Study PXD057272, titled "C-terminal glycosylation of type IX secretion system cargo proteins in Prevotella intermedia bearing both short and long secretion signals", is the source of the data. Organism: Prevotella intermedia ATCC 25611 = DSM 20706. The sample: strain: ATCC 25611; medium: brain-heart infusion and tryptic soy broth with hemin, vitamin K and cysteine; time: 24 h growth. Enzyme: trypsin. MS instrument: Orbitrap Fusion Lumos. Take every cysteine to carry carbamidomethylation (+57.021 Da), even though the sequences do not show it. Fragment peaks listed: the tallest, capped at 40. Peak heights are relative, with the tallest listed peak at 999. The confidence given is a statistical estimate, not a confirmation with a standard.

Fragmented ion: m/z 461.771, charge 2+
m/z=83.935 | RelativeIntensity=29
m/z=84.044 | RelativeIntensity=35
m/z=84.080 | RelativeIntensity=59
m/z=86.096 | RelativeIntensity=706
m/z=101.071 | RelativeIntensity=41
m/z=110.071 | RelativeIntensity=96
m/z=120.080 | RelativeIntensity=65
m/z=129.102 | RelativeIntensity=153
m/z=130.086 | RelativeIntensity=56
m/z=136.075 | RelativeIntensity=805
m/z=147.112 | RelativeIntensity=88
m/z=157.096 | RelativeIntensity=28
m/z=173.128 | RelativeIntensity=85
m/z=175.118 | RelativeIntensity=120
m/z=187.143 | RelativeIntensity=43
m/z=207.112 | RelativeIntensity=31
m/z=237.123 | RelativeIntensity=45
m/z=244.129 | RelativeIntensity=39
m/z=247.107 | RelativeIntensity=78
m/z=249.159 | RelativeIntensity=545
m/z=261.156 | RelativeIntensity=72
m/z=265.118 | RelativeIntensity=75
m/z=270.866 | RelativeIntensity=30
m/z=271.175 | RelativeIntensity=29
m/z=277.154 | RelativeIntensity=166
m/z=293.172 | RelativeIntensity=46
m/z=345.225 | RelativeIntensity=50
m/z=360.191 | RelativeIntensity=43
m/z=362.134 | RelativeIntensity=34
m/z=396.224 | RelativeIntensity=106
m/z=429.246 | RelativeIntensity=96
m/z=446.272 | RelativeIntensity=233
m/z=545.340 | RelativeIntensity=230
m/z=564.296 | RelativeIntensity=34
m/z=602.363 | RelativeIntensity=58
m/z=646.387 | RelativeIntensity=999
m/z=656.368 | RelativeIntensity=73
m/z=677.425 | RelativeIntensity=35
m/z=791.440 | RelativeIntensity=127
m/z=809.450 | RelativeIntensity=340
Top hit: IYTVTGLR - 95%
Mods: none; Molecular formula: C42H71N11O12; Explained intensity: 80%; Measured neutral mass: 921.527 Da; Order not fixed by the main ion series: G6-L7
Interpreted peaks: 86.096: immonium L/I, 136.075: immonium Y, 175.118: y1, 237.123: int YT-CO, 247.107: int YT-H2O, 249.159: a2, 265.118: int YT, 271.175: y2-NH3, 277.154: b2, 345.225: y3, 360.191: b3-H2O, 396.224: y7-H2O²⁺, 429.246: y4-NH3, 446.272: y4, 545.340: y5, 646.387: y6, 791.440: y7-H2O, 809.450: y7